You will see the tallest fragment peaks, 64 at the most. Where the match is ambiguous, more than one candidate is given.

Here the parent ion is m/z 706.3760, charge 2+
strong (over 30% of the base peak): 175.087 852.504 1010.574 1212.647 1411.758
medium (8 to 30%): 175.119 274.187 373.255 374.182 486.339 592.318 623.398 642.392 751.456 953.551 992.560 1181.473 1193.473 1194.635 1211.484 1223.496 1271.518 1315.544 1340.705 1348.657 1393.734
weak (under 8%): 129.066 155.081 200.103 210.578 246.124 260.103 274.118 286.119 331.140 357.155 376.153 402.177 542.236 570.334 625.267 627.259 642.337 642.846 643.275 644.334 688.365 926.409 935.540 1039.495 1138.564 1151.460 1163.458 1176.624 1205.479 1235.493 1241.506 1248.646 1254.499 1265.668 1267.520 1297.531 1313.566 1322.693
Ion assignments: 129.066 = b2, 175.119 = y1, 200.103 = b3, 246.124 = internal AW[Oxidation]-CO, 260.103 = internal W[Oxidation]G, 274.118 = internal AW[Oxidation], 274.187 = y2, 331.140 = internal GAW[Oxidation], 373.255 = y3, 374.182 = a4, 402.177 = b4, 486.339 = y4, 542.236 = b6-H2O, 623.398 = y5, 751.456 = y6, 852.504 = y7, 926.409 = b9, 935.540 = y8-H2O, 953.551 = y8, 992.560 = y9-H2O, 1010.574 = y9, 1039.495 = b10, 1138.564 = b11, 1194.635 = y10-H2O, 1212.647 = y10, 1265.668 = y11-H2O, 1322.693 = y12-H2O, 1340.705 = y12
Top candidate: AGAW[Oxidation]GTTQHLVVR
Confidence: 90%
Modified residues: oxidation on W4; Molecular formula: C62H98N20O18; Cleavages seen: 12 of 12; Protein: Putative subtilase family protein (NCAV_0189, A0A2K5AP55); Species: Candidatus Nitrosocaldus; Residues the ladder does not order: none

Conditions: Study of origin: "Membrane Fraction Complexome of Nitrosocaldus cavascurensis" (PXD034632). The sample material stems from Candidatus Nitrosocaldus cavascurensis. Conditions of this sample: material: cell membrane fraction; medium: freshwater medium with 1 mM ammonium chloride and 1 mM pyruvate; setting: bioreactor batch culture at 68 °C, pH 7.0; extract: n-dodecyl-beta-D-maltoside solubilized membrane proteins, blue-native PAGE gel bands. Protein cleavage by trypsin. Note that the instrument was Q Exactive HF. Charge deconvolution was applied to those fragments whose charge was readable.